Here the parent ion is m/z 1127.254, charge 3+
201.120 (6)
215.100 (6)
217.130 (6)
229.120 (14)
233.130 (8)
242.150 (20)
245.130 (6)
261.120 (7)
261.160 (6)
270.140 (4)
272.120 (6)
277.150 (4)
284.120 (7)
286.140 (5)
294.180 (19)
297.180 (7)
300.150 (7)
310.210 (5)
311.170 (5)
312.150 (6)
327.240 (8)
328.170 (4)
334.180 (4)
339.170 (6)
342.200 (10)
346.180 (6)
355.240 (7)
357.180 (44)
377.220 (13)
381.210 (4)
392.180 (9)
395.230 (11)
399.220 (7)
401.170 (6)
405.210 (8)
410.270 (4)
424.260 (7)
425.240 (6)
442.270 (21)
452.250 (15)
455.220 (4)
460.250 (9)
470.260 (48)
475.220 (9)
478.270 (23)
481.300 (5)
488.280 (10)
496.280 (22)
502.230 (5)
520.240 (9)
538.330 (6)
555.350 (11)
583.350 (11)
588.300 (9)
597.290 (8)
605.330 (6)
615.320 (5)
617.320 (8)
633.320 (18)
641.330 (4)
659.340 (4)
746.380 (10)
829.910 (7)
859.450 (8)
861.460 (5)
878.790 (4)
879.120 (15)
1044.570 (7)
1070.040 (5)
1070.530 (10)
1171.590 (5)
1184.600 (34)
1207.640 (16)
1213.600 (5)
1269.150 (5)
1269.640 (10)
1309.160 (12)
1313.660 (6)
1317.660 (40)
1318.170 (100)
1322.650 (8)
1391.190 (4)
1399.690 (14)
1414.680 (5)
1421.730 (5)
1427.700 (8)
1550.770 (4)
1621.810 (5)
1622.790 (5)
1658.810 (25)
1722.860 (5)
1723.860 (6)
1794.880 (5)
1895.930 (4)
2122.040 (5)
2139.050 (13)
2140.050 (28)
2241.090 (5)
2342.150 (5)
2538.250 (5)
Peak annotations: 201.120 a2, 229.120 b2, 242.150 internal IAG, 261.160 y2, 294.180 internal PPV, 342.200 b3, 357.180 internal ENL, 395.230 b4-H2O, 442.270 a5, 452.250 b5-H2O, 470.260 b5, 488.280 y4, 496.280 internal PPVTT, 555.350 a6, 583.350 b6, 617.320 y5, 746.380 y6, 859.450 y7, 1044.570 y9, 1070.040 y19 2+, 1207.640 y10, 1269.150 y23 2+, 1309.160 b25-NH3 2+, 1317.660 y24 2+, 1318.170 y24 2+ iso1, 1322.650 y11, 1421.730 y12, 1550.770 y13, 1621.810 y14, 1722.860 y15, 1723.860 y15 iso1, 2122.040 y19-NH3, 2139.050 y19, 2140.050 y19 iso1
Best hit: IDIAGIYPPVTTPFTATAEVDYGKLEENLNK
Conf.: 99%
Mods: none
Formula: C154H239N35O50
Monoisotopic mass: 3378.7235 Da
Matched intensity: 53%
Backbone bonds with an ion: 19 of 30
Protein: 4-hydroxy-2-oxoglutarate aldolase, mitochondrial (Hoga1, A6JHA2)
Residues: 27-57

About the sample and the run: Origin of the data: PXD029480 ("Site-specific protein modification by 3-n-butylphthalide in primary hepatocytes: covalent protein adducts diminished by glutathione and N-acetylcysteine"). Taxon: Rattus norvegicus. Primary rat hepatocyte proteins digested and analysed by LC-MS/MS on a Q Exactive HF-X to identify 3-OH-NBP-modified Cys, Lys and Ser sites. enzyme=trypsin. The peptides were measured on Q Exactive HF-X.